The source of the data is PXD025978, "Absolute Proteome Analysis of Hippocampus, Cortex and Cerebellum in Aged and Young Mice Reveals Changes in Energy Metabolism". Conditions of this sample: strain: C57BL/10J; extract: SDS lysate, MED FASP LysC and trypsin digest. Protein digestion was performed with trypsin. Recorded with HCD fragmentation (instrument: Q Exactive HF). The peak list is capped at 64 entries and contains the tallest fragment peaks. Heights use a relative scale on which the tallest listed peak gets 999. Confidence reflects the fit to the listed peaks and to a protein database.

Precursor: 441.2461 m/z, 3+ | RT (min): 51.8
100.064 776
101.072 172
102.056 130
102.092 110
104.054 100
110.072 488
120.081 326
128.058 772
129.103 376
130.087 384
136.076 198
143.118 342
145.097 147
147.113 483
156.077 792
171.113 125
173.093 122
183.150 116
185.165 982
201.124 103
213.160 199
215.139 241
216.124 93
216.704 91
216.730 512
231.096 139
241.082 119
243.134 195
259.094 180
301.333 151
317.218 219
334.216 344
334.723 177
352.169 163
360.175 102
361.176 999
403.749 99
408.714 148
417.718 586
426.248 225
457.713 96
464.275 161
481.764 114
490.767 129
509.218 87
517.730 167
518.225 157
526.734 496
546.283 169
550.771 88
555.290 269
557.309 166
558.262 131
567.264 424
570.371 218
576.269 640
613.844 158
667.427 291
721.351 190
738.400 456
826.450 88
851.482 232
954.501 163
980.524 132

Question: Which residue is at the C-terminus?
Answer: H, that is, histidine.

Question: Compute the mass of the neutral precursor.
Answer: 1320.716 Da [(m/z − 1.00728) × 3].

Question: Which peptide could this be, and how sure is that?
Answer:
#1 VLEELGQRLQH | almost certain

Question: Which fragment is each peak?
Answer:
101.072: Imm-Q
102.056: Imm-E
110.072: Imm-H
156.077: y1+
185.165: a2+
213.160: b2+
426.248: y7++
481.764: y8-H2O++
490.767: y8++
546.283: y9-H2O++
555.290: y9++
738.400: y6+
851.482: y7+
980.524: y8+

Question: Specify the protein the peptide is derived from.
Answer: Heat shock protein 105 kDa (Hsph1, Q61699), residues 716 to 726.

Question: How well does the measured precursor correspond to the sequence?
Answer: +1.1 ppm, based on a calculated m/z of 441.2456.

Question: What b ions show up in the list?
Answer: b2.